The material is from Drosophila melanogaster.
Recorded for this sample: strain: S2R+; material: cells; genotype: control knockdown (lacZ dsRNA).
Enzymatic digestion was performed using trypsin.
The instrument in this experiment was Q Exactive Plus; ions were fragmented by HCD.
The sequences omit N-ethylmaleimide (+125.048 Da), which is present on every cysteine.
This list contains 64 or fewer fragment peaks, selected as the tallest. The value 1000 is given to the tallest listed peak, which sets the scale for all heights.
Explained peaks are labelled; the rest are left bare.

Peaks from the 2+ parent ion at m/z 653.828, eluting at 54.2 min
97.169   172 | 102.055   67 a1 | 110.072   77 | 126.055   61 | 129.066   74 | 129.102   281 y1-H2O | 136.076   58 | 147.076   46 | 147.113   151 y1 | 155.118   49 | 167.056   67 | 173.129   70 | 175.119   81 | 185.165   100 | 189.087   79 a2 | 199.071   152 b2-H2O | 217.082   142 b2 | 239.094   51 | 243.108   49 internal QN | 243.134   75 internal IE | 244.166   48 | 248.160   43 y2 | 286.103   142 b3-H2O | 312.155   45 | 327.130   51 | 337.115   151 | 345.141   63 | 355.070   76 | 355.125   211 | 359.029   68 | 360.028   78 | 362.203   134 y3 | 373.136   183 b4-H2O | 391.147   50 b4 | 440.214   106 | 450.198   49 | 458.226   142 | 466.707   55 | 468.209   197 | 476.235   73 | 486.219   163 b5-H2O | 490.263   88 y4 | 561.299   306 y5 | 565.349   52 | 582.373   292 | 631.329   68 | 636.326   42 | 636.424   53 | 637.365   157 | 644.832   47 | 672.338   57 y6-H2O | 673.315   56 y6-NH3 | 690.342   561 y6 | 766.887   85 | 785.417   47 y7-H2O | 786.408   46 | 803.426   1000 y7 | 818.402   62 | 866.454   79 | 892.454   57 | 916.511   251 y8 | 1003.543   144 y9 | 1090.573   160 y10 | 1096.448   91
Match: ESSSIIEAQNTK, probability 0.99
Modifications: none
Chemical formula: C53H91N15O23
Theoretical neutral mass: 1305.6412 Da
Matched intensity: 56%
Bond coverage: 10 of 11
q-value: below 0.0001
Precursor neutral mass: 1305.641 Da
Stretches of unproven order: E1-S2